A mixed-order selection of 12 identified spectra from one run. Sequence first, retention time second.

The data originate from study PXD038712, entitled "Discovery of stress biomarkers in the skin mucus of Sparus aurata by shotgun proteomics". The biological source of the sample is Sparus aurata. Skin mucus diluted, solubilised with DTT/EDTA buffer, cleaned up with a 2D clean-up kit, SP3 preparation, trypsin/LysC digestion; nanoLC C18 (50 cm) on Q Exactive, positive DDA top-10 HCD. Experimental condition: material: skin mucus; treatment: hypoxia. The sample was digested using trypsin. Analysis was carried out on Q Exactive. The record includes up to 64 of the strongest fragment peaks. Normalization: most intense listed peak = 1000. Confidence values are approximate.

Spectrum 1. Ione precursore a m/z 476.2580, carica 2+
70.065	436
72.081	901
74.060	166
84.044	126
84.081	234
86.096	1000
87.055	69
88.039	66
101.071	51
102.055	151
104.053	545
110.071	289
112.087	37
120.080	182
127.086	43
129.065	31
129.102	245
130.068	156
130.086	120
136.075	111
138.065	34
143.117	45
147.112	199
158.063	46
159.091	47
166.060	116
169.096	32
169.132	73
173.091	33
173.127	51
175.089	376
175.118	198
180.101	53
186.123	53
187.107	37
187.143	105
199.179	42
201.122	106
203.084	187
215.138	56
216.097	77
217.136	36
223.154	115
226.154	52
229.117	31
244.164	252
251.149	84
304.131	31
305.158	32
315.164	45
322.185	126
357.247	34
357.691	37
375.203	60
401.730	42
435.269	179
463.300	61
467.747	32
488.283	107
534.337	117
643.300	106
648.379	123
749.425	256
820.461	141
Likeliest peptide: MATNVLFR (0.99)
Fragment matches:
70.065	436 <none>
72.081	901 <immonium V>
74.060	166 <immonium T>
84.044	126 <none>
84.081	234 <none>
86.096	1000 <immonium L/I>
87.055	69 <immonium N>
88.039	66 <none>
101.071	51 <none>
102.055	151 <none>
104.053	545 <immonium M>
110.071	289 <none>
112.087	37 <immonium R-17>
120.080	182 <immonium F>
127.086	43 <none>
129.065	31 <none>
129.102	245 <none>
130.068	156 <none>
130.086	120 <none>
136.075	111 <none>
138.065	34 <none>
143.117	45 <none>
147.112	199 <none>
158.063	46 <none>
159.091	47 <none>
166.060	116 <none>
169.096	32 <none>
169.132	73 <none>
173.091	33 <internal AT>
173.127	51 <none>
175.089	376 <a2>
175.118	198 <y1>
180.101	53 <none>
186.123	53 <none>
187.107	37 <none>
187.143	105 <none>
199.179	42 <none>
201.122	106 <none>
203.084	187 <b2>
215.138	56 <none>
216.097	77 <internal TN>
217.136	36 <none>
223.154	115 <none>
226.154	52 <none>
229.117	31 <none>
244.164	252 <none>
251.149	84 <none>
304.131	31 <b3>
305.158	32 <y2-17>
315.164	45 <internal TNV>
322.185	126 <y2>
357.247	34 <none>
357.691	37 <none>
375.203	60 <none>
401.730	42 <y7-18^2+>
435.269	179 <y3>
463.300	61 <none>
467.747	32 <parent-17^2+>
488.283	107 <none>
534.337	117 <y4>
643.300	106 <none>
648.379	123 <y5>
749.425	256 <y6>
820.461	141 <y7>
Retention time: 70.7 min

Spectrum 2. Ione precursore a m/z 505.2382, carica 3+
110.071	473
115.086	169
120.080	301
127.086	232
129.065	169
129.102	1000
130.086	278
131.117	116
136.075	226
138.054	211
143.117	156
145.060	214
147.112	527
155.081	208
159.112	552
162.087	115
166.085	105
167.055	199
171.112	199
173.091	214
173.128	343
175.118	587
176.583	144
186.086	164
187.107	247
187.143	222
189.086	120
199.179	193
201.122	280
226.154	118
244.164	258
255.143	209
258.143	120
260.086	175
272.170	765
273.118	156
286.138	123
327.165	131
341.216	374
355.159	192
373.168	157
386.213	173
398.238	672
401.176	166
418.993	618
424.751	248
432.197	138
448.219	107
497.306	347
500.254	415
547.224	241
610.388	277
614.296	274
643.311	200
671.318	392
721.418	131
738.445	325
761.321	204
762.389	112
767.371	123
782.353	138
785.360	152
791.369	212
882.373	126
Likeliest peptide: IGDSLENNGNNNPR (0.99)
Fragment matches:
110.071	473 <none>
115.086	169 <none>
120.080	301 <none>
127.086	232 <none>
129.065	169 <none>
129.102	1000 <none>
130.086	278 <none>
131.117	116 <none>
136.075	226 <none>
138.054	211 <none>
143.117	156 <a2>
145.060	214 <none>
147.112	527 <none>
155.081	208 <none>
159.112	552 <none>
162.087	115 <none>
166.085	105 <none>
167.055	199 <none>
171.112	199 <b2>
173.091	214 <none>
173.128	343 <none>
175.118	587 <y1>
176.583	144 <none>
186.086	164 <none>
187.107	247 <none>
187.143	222 <none>
189.086	120 <none>
199.179	193 <none>
201.122	280 <none>
226.154	118 <none>
244.164	258 <none>
255.143	209 <y2-17>
258.143	120 <a3>
260.086	175 <internal GDS>
272.170	765 <y2>
273.118	156 <none>
286.138	123 <b3>
327.165	131 <none>
341.216	374 <none>
355.159	192 <b4-18>
373.168	157 <b4>
386.213	173 <y3>
398.238	672 <none>
401.176	166 <none>
418.993	618 <none>
424.751	248 <none>
432.197	138 <none>
448.219	107 <none>
497.306	347 <none>
500.254	415 <y4>
547.224	241 <none>
610.388	277 <none>
614.296	274 <y5>
643.311	200 <none>
671.318	392 <y6>
721.418	131 <none>
738.445	325 <none>
761.321	204 <none>
762.389	112 <none>
767.371	123 <none>
782.353	138 <none>
785.360	152 <y7>
791.369	212 <none>
882.373	126 <y8-17>
Apparently also in the isolation window: SGQQIVGPPK [z=2] - 145.060 -> b2, 147.112 -> y1, 244.164 -> y2, 273.118 -> b3, 341.216 -> y3, 398.238 -> y4, 401.176 -> b4, 497.306 -> y5, 610.388 -> y6, 738.445 -> y7
Retention time: 26.4 min

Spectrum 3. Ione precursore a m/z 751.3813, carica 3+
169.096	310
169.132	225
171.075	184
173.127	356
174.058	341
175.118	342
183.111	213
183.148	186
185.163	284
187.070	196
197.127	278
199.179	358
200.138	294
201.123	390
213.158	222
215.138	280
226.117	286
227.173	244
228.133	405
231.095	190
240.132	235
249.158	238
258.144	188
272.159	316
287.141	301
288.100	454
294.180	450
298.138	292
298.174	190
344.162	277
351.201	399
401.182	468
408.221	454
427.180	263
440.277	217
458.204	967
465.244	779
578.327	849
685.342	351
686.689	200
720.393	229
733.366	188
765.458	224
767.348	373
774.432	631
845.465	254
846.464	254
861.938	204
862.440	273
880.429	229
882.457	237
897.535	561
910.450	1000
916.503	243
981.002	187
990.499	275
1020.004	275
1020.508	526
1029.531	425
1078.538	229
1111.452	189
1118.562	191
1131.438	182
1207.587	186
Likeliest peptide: [+42.0106]-MNLQRPQPAEEAAGLTEVQK (0.99)
Fragment matches:
169.096	310 <none>
169.132	225 <none>
171.075	184 <none>
173.127	356 <none>
174.058	341 <b1>
175.118	342 <none>
183.111	213 <none>
183.148	186 <none>
185.163	284 <none>
187.070	196 <none>
197.127	278 <none>
199.179	358 <none>
200.138	294 <none>
201.123	390 <none>
213.158	222 <none>
215.138	280 <none>
226.117	286 <none>
227.173	244 <none>
228.133	405 <none>
231.095	190 <none>
240.132	235 <none>
249.158	238 <none>
258.144	188 <y2-17>
272.159	316 <internal GLT>
287.141	301 <none>
288.100	454 <b2>
294.180	450 <none>
298.138	292 <internal PAE>
298.174	190 <none>
344.162	277 <none>
351.201	399 <none>
401.182	468 <b3>
408.221	454 <none>
427.180	263 <internal PAEE>
440.277	217 <none>
458.204	967 <none>
465.244	779 <none>
578.327	849 <none>
685.342	351 <b5>
686.689	200 <none>
720.393	229 <none>
733.366	188 <none>
765.458	224 <none>
767.348	373 <none>
774.432	631 <y7>
845.465	254 <y8>
846.464	254 <y8 isotope>
861.938	204 <none>
862.440	273 <y16^2+>
880.429	229 <none>
882.457	237 <a7>
897.535	561 <none>
910.450	1000 <b7>
916.503	243 <y9>
981.002	187 <none>
990.499	275 <none>
1020.004	275 <none>
1020.508	526 <none>
1029.531	425 <none>
1078.538	229 <b9>
1111.452	189 <none>
1118.562	191 <none>
1131.438	182 <none>
1207.587	186 <b10>
Retention time: 97.7 min

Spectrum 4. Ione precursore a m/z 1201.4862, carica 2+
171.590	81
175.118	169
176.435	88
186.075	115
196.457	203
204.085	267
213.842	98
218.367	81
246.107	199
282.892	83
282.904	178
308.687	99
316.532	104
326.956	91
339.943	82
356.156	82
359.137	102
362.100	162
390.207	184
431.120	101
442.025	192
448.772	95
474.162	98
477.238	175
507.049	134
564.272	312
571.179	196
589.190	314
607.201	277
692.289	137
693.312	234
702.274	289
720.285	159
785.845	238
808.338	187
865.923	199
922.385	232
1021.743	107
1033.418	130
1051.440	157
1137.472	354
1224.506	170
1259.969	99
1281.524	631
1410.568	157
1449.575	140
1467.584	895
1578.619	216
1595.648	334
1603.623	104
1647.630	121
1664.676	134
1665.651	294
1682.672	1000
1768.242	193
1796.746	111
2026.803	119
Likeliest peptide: SGTMDDISQGEGSSQNDESSSQR (0.99)
Fragment matches:
171.590	81 <none>
175.118	169 <y1>
176.435	88 <none>
186.075	115 <none>
196.457	203 <none>
204.085	267 <none>
213.842	98 <none>
218.367	81 <none>
246.107	199 <b3>
282.892	83 <none>
282.904	178 <none>
308.687	99 <none>
316.532	104 <none>
326.956	91 <none>
339.943	82 <none>
356.156	82 <none>
359.137	102 <b4-18>
362.100	162 <internal MDD>
390.207	184 <y3>
431.120	101 <none>
442.025	192 <none>
448.772	95 <none>
474.162	98 <b5-18>
477.238	175 <y4>
507.049	134 <none>
564.272	312 <y5>
571.179	196 <none>
589.190	314 <b6-18>
607.201	277 <b6>
692.289	137 <a7>
693.312	234 <y6>
702.274	289 <b7-18>
720.285	159 <b7>
785.845	238 <none>
808.338	187 <y7>
865.923	199 <none>
922.385	232 <y8>
1021.743	107 <none>
1033.418	130 <y9-17>
1051.440	157 <none>
1137.472	354 <y10>
1224.506	170 <y11>
1259.969	99 <none>
1281.524	631 <y12>
1410.568	157 <y13>
1449.575	140 <y14-18>
1467.584	895 <y14>
1578.619	216 <y15-17>
1595.648	334 <y15>
1603.623	104 <none>
1647.630	121 <none>
1664.676	134 <y16-18>
1665.651	294 <y16-17>
1682.672	1000 <y16>
1768.242	193 <none>
1796.746	111 <none>
2026.803	119 <none>
Retention time: 33.5 min

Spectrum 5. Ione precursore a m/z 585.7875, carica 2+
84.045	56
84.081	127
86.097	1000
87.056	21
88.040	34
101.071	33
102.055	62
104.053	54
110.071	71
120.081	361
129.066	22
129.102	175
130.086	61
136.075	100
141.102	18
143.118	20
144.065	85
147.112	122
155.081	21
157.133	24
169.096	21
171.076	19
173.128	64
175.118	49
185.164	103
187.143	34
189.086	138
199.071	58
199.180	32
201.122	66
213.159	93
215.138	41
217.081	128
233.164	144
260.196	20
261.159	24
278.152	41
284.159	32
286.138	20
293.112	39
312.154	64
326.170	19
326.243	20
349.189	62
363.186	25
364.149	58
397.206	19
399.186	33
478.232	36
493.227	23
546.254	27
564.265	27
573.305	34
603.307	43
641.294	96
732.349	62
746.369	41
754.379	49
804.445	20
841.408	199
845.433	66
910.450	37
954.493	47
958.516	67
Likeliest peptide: DTISIYEAMK (0.99)
Fragment matches:
84.045	56 <immonium E-18>
84.081	127 <immonium K-17>
86.097	1000 <immonium L/I>
87.056	21 <none>
88.040	34 <a1>
101.071	33 <none>
102.055	62 <immonium E>
104.053	54 <immonium M>
110.071	71 <none>
120.081	361 <none>
129.066	22 <none>
129.102	175 <y1-18>
130.086	61 <y1-17>
136.075	100 <immonium Y>
141.102	18 <none>
143.118	20 <none>
144.065	85 <none>
147.112	122 <y1>
155.081	21 <none>
157.133	24 <none>
169.096	21 <none>
171.076	19 <none>
173.128	64 <internal IS-28>
175.118	49 <none>
185.164	103 <none>
187.143	34 <internal TI-28>
189.086	138 <a2>
199.071	58 <b2-18>
199.180	32 <none>
201.122	66 <internal IS>
213.159	93 <none>
215.138	41 <internal TI>
217.081	128 <b2>
233.164	144 <none>
260.196	20 <none>
261.159	24 <none>
278.152	41 <y2>
284.159	32 <none>
286.138	20 <none>
293.112	39 <internal YE>
312.154	64 <b3-18>
326.170	19 <none>
326.243	20 <none>
349.189	62 <y3>
363.186	25 <none>
364.149	58 <internal YEA>
397.206	19 <none>
399.186	33 <b4-18>
478.232	36 <y4>
493.227	23 <internal SIYE>
546.254	27 <none>
564.265	27 <none>
573.305	34 <none>
603.307	43 <none>
641.294	96 <y5>
732.349	62 <none>
746.369	41 <none>
754.379	49 <y6>
804.445	20 <none>
841.408	199 <y7>
845.433	66 <none>
910.450	37 <none>
954.493	47 <y8>
958.516	67 <none>
Apparently also in the isolation window: LVILEGELER [z=2] - 175.118 -> y1, 213.159 -> b2, 326.243 -> b3, 603.307 -> y5, 732.349 -> y6, 845.433 -> y7, 958.516 -> y8
Retention time: 93.3 min

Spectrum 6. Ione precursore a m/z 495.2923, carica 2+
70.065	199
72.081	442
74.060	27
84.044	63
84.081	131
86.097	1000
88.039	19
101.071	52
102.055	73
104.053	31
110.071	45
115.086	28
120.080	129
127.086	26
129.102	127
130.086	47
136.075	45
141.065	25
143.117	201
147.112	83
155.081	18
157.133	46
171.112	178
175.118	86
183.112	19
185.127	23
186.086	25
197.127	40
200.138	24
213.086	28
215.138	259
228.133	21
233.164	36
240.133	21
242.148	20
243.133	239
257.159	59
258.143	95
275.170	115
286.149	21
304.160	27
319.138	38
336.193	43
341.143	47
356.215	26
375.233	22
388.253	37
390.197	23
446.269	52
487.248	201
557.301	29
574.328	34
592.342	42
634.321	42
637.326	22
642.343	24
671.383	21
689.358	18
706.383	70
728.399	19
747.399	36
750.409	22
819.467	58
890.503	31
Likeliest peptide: VALNGFLQK (0.99)
Fragment matches:
70.065	199 <none>
72.081	442 <immonium V>
74.060	27 <none>
84.044	63 <immonium Q-17>
84.081	131 <immonium K-17>
86.097	1000 <immonium L/I>
88.039	19 <none>
101.071	52 <immonium Q>
102.055	73 <none>
104.053	31 <none>
110.071	45 <none>
115.086	28 <none>
120.080	129 <immonium F>
127.086	26 <none>
129.102	127 <y1-18>
130.086	47 <y1-17>
136.075	45 <none>
141.065	25 <none>
143.117	201 <a2>
147.112	83 <y1>
155.081	18 <none>
157.133	46 <internal AL-28>
171.112	178 <b2>
175.118	86 <none>
183.112	19 <none>
185.127	23 <internal AL>
186.086	25 <none>
197.127	40 <none>
200.138	24 <internal LN-28>
213.086	28 <none>
215.138	259 <none>
228.133	21 <internal LN>
233.164	36 <none>
240.133	21 <none>
242.148	20 <internal LQ>
243.133	239 <none>
257.159	59 <y2-18>
258.143	95 <y2-17>
275.170	115 <y2>
286.149	21 <none>
304.160	27 <none>
319.138	38 <internal NGF>
336.193	43 <none>
341.143	47 <none>
356.215	26 <none>
375.233	22 <none>
388.253	37 <y3>
390.197	23 <none>
446.269	52 <none>
487.248	201 <none>
557.301	29 <none>
574.328	34 <none>
592.342	42 <y5>
634.321	42 <none>
637.326	22 <none>
642.343	24 <none>
671.383	21 <none>
689.358	18 <y6-17>
706.383	70 <y6>
728.399	19 <none>
747.399	36 <none>
750.409	22 <none>
819.467	58 <y7>
890.503	31 <y8>
Apparently also in the isolation window: LELFPDQK [z=2] - 243.133 -> b2, 356.215 -> b3, 390.197 -> y3, 487.248 -> y4, 747.399 -> y6
Retention time: 77.0 min

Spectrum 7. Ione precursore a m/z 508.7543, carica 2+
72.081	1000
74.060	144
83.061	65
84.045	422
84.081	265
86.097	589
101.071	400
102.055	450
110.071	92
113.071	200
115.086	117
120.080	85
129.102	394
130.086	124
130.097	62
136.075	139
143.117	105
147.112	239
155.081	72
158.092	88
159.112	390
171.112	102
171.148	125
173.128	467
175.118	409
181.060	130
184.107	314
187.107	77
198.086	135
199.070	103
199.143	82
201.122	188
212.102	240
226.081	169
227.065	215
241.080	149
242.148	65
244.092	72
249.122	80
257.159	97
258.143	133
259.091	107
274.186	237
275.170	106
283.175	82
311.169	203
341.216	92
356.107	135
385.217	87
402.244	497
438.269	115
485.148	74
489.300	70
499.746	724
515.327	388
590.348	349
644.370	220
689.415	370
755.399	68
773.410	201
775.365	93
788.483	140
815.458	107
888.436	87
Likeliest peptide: QDEEIQVR (0.99)
Fragment matches:
72.081	1000 <immonium V>
74.060	144 <none>
83.061	65 <none>
84.045	422 <immonium E-18>
84.081	265 <none>
86.097	589 <immonium L/I>
101.071	400 <a1>
102.055	450 <immonium E>
110.071	92 <none>
113.071	200 <none>
115.086	117 <none>
120.080	85 <none>
129.102	394 <none>
130.086	124 <none>
130.097	62 <none>
136.075	139 <none>
143.117	105 <none>
147.112	239 <none>
155.081	72 <none>
158.092	88 <y1-17>
159.112	390 <none>
171.112	102 <none>
171.148	125 <none>
173.128	467 <none>
175.118	409 <y1>
181.060	130 <none>
184.107	314 <none>
187.107	77 <none>
198.086	135 <none>
199.070	103 <none>
199.143	82 <none>
201.122	188 <none>
212.102	240 <none>
226.081	169 <b2-18>
227.065	215 <b2-17>
241.080	149 <internal EE-18>
242.148	65 <internal IQ>
244.092	72 <b2>
249.122	80 <none>
257.159	97 <y2-17>
258.143	133 <none>
259.091	107 <internal EE>
274.186	237 <y2>
275.170	106 <none>
283.175	82 <none>
311.169	203 <none>
341.216	92 <internal IQV>
356.107	135 <b3-17>
385.217	87 <y3-17>
402.244	497 <y3>
438.269	115 <none>
485.148	74 <b4-17>
489.300	70 <none>
499.746	724 <parent-18^2+>
515.327	388 <y4>
590.348	349 <none>
644.370	220 <y5>
689.415	370 <none>
755.399	68 <y6-18>
773.410	201 <y6>
775.365	93 <none>
788.483	140 <none>
815.458	107 <none>
888.436	87 <y7>
Retention time: 26.7 min

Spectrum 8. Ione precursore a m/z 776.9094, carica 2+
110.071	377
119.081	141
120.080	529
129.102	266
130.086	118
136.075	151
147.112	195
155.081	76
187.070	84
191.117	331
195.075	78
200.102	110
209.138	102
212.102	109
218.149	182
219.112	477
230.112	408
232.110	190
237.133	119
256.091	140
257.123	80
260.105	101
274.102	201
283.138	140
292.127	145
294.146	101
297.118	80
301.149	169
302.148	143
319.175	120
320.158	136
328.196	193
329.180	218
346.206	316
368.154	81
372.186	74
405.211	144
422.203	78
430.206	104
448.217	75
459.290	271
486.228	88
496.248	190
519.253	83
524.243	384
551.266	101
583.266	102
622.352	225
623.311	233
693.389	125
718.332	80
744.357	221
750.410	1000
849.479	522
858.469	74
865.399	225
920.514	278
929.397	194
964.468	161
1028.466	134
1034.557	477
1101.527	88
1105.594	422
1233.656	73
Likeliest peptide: FATQANAVGAYIQAK (0.99)
Fragment matches:
110.071	377 <none>
119.081	141 <none>
120.080	529 <immonium F>
129.102	266 <y1-18>
130.086	118 <y1-17>
136.075	151 <immonium Y>
147.112	195 <y1>
155.081	76 <none>
187.070	84 <none>
191.117	331 <a2>
195.075	78 <none>
200.102	110 <internal QA>
209.138	102 <none>
212.102	109 <internal TQ-18>
218.149	182 <y2>
219.112	477 <b2>
230.112	408 <internal TQ>
232.110	190 <none>
237.133	119 <none>
256.091	140 <none>
257.123	80 <internal ANA>
260.105	101 <none>
274.102	201 <none>
283.138	140 <internal ATQ-18>
292.127	145 <internal GAY>
294.146	101 <none>
297.118	80 <none>
301.149	169 <internal ATQ>
302.148	143 <b3-18>
319.175	120 <none>
320.158	136 <b3>
328.196	193 <y3-18>
329.180	218 <y3-17>
346.206	316 <y3>
368.154	81 <none>
372.186	74 <internal ATQA>
405.211	144 <internal YIQ>
422.203	78 <none>
430.206	104 <b4-18>
448.217	75 <b4>
459.290	271 <y4>
486.228	88 <none>
496.248	190 <none>
519.253	83 <b5>
524.243	384 <none>
551.266	101 <none>
583.266	102 <none>
622.352	225 <y5>
623.311	233 <none>
693.389	125 <y6>
718.332	80 <none>
744.357	221 <none>
750.410	1000 <y7>
849.479	522 <y8>
858.469	74 <none>
865.399	225 <none>
920.514	278 <y9>
929.397	194 <none>
964.468	161 <none>
1028.466	134 <none>
1034.557	477 <y10>
1101.527	88 <none>
1105.594	422 <y11>
1233.656	73 <y12>
Retention time: 78.5 min

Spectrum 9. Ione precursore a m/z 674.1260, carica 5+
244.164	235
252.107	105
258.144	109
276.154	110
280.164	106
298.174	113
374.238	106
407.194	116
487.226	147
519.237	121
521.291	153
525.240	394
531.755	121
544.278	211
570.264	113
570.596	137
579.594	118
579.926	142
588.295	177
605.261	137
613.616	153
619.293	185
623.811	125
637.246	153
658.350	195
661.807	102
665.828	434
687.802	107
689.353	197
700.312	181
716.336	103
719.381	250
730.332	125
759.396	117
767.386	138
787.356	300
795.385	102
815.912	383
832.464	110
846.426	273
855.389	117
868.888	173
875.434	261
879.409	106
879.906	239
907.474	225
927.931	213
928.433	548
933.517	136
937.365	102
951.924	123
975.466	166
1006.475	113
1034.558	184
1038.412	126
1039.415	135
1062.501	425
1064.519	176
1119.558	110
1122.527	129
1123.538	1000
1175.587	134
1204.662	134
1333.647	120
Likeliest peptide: LSHTEDHNQFLHNYPSLSALSESTHSSSIK (0.99)
Fragment matches:
244.164	235 <none>
252.107	105 <none>
258.144	109 <none>
276.154	110 <none>
280.164	106 <internal PSL-18>
298.174	113 <internal PSL>
374.238	106 <none>
407.194	116 <none>
487.226	147 <b12^3+>
519.237	121 <none>
521.291	153 <y5>
525.240	394 <b13^3+>
531.755	121 <y10^2+>
544.278	211 <y16^3+>
570.264	113 <none>
570.596	137 <none>
579.594	118 <b14^3+>
579.926	142 <b14^3+ isotope>
588.295	177 <y11^2+>
605.261	137 <b10^2+>
613.616	153 <none>
619.293	185 <none>
623.811	125 <y12^2+>
637.246	153 <none>
658.350	195 <y6>
661.807	102 <b11^2+>
665.828	434 <none>
687.802	107 <none>
689.353	197 <none>
700.312	181 <none>
716.336	103 <none>
719.381	250 <none>
730.332	125 <b12^2+>
759.396	117 <y7>
767.386	138 <y15^2+>
787.356	300 <b13^2+>
795.385	102 <none>
815.912	383 <y16^2+>
832.464	110 <none>
846.426	273 <y8>
855.389	117 <none>
868.888	173 <b14^2+>
875.434	261 <none>
879.409	106 <none>
879.906	239 <none>
907.474	225 <none>
927.931	213 <none>
928.433	548 <none>
933.517	136 <none>
937.365	102 <none>
951.924	123 <b16-18^2+>
975.466	166 <y9>
1006.475	113 <none>
1034.558	184 <none>
1038.412	126 <none>
1039.415	135 <none>
1062.501	425 <y10>
1064.519	176 <none>
1119.558	110 <none>
1122.527	129 <none>
1123.538	1000 <none>
1175.587	134 <y11>
1204.662	134 <none>
1333.647	120 <y13>
Retention time: 116.5 min

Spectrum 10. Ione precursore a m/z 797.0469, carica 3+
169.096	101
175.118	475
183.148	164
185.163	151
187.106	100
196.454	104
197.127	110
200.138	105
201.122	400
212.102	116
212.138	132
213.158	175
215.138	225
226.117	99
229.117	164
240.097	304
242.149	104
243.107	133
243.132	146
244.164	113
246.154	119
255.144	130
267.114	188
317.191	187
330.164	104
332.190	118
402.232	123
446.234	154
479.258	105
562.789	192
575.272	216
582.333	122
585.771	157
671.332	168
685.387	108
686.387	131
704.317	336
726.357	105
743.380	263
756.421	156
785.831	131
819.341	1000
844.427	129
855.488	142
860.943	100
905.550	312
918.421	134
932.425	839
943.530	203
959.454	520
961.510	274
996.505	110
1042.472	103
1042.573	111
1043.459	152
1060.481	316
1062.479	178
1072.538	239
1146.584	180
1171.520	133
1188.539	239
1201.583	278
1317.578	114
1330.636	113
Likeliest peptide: KMQQNITDLEQQLDEEEAAR (0.99)
Fragment matches:
169.096	101 <none>
175.118	475 <y1>
183.148	164 <none>
185.163	151 <none>
187.106	100 <none>
196.454	104 <none>
197.127	110 <internal IT-18>
200.138	105 <none>
201.122	400 <internal DL-28>
212.102	116 <none>
212.138	132 <none>
213.158	175 <none>
215.138	225 <internal IT>
226.117	99 <none>
229.117	164 <internal DL>
240.097	304 <none>
242.149	104 <internal QL>
243.107	133 <internal QN>
243.132	146 <internal LE>
244.164	113 <none>
246.154	119 <y2>
255.144	130 <none>
267.114	188 <none>
317.191	187 <y3>
330.164	104 <internal ITD>
332.190	118 <none>
402.232	123 <none>
446.234	154 <y4>
479.258	105 <none>
562.789	192 <none>
575.272	216 <y5>
582.333	122 <none>
585.771	157 <y10-18^2+>
671.332	168 <none>
685.387	108 <none>
686.387	131 <none>
704.317	336 <y6>
726.357	105 <b6-17>
743.380	263 <b6>
756.421	156 <none>
785.831	131 <none>
819.341	1000 <y7>
844.427	129 <b7>
855.488	142 <none>
860.943	100 <none>
905.550	312 <none>
918.421	134 <none>
932.425	839 <y8>
943.530	203 <none>
959.454	520 <b8>
961.510	274 <none>
996.505	110 <none>
1042.472	103 <y9-18>
1042.573	111 <none>
1043.459	152 <y9-17>
1060.481	316 <y9>
1062.479	178 <none>
1072.538	239 <b9>
1146.584	180 <none>
1171.520	133 <y10-17>
1188.539	239 <y10>
1201.583	278 <b10>
1317.578	114 <y11>
1330.636	113 <none>
Retention time: 106.6 min

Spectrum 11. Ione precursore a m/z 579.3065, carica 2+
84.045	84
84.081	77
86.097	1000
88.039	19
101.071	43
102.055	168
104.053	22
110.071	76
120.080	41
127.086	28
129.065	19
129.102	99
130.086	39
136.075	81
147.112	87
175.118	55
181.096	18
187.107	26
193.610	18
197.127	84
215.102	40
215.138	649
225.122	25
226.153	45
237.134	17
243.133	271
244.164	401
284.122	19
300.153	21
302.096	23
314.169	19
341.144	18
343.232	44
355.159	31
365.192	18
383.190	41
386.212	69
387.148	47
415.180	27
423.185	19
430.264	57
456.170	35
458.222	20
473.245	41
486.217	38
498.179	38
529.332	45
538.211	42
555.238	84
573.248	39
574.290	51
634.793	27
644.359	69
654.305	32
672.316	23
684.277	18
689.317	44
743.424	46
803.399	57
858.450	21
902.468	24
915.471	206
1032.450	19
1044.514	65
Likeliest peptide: LEGDVDVSVPK (0.99)
Fragment matches:
84.045	84 <immonium E-18>
84.081	77 <immonium K-17>
86.097	1000 <immonium L/I>
88.039	19 <immonium D>
101.071	43 <none>
102.055	168 <immonium E>
104.053	22 <none>
110.071	76 <none>
120.080	41 <none>
127.086	28 <none>
129.065	19 <none>
129.102	99 <y1-18>
130.086	39 <y1-17>
136.075	81 <none>
147.112	87 <y1>
175.118	55 <none>
181.096	18 <none>
187.107	26 <internal VS>
193.610	18 <none>
197.127	84 <internal VP>
215.102	40 <internal DV>
215.138	649 <a2>
225.122	25 <b2-18>
226.153	45 <y2-18>
237.134	17 <none>
243.133	271 <b2>
244.164	401 <y2>
284.122	19 <none>
300.153	21 <b3>
302.096	23 <internal EGD>
314.169	19 <y6-17^2+>
341.144	18 <none>
343.232	44 <y3>
355.159	31 <none>
365.192	18 <none>
383.190	41 <none>
386.212	69 <none>
387.148	47 <internal GDVD>
415.180	27 <b4>
423.185	19 <none>
430.264	57 <y4>
456.170	35 <none>
458.222	20 <none>
473.245	41 <none>
486.217	38 <none>
498.179	38 <none>
529.332	45 <y5>
538.211	42 <none>
555.238	84 <none>
573.248	39 <none>
574.290	51 <none>
634.793	27 <none>
644.359	69 <y6>
654.305	32 <none>
672.316	23 <none>
684.277	18 <none>
689.317	44 <none>
743.424	46 <y7>
803.399	57 <none>
858.450	21 <y8>
902.468	24 <none>
915.471	206 <y9>
1032.450	19 <none>
1044.514	65 <y10>
Retention time: 56.5 min

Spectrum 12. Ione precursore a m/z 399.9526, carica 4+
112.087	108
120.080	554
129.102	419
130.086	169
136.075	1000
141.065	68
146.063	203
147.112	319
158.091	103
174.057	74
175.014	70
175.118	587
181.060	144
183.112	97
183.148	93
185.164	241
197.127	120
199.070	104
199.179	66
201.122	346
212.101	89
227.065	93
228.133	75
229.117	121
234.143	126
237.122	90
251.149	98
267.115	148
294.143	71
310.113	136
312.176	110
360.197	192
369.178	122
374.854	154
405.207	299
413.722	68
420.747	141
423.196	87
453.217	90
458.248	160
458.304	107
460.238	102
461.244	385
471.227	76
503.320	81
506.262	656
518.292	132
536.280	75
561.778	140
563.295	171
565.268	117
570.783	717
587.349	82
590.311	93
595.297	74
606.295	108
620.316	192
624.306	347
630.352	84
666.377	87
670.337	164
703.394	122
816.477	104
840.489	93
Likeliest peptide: EDLVEGQRPNFHR (0.99)
Fragment matches:
112.087	108 <immonium R-17>
120.080	554 <immonium F>
129.102	419 <none>
130.086	169 <none>
136.075	1000 <none>
141.065	68 <none>
146.063	203 <none>
147.112	319 <none>
158.091	103 <y1-17>
174.057	74 <none>
175.014	70 <none>
175.118	587 <y1>
181.060	144 <none>
183.112	97 <none>
183.148	93 <none>
185.164	241 <none>
197.127	120 <none>
199.070	104 <none>
199.179	66 <none>
201.122	346 <none>
212.101	89 <none>
227.065	93 <b2-18>
228.133	75 <none>
229.117	121 <none>
234.143	126 <none>
237.122	90 <none>
251.149	98 <none>
267.115	148 <none>
294.143	71 <none>
310.113	136 <none>
312.176	110 <y2>
360.197	192 <none>
369.178	122 <none>
374.854	154 <none>
405.207	299 <y6-17^2+>
413.722	68 <y6^2+>
420.747	141 <none>
423.196	87 <none>
453.217	90 <none>
458.248	160 <none>
458.304	107 <none>
460.238	102 <none>
461.244	385 <none>
471.227	76 <internal EGQR>
503.320	81 <none>
506.262	656 <y8^2+>
518.292	132 <none>
536.280	75 <none>
561.778	140 <y9-18^2+>
563.295	171 <none>
565.268	117 <none>
570.783	717 <y9^2+>
587.349	82 <none>
590.311	93 <none>
595.297	74 <none>
606.295	108 <none>
620.316	192 <y10^2+>
624.306	347 <none>
630.352	84 <none>
666.377	87 <none>
670.337	164 <y5>
703.394	122 <none>
816.477	104 <none>
840.489	93 <none>
Retention time: 40.7 min